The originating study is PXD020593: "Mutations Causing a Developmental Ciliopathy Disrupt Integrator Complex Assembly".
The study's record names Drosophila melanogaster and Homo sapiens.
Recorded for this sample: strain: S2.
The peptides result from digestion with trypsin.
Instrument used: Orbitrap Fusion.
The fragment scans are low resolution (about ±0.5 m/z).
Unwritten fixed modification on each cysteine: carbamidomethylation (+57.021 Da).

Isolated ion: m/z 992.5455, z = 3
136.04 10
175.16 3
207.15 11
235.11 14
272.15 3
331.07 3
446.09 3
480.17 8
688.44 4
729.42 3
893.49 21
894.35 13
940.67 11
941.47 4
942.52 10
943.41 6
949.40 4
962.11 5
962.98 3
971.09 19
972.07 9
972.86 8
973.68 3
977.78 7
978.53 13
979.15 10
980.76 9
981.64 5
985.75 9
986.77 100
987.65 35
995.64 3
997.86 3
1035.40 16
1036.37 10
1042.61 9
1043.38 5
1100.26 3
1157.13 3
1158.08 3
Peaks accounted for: 175.16 (y1 +R); 480.17 (y4 +MSS); 971.09 (y17^2); 940.67 (y26^3); 1035.40 (b10); 985.75 (b18^2); 331.07 (y3-H2O); 962.11 (y17-H2O^2); 986.77 (precursor-H2O^3); 1036.37 (b10 13C)
Top candidate: RAPNAIALLDRPVVTRPEAQVIDMSSR (60%)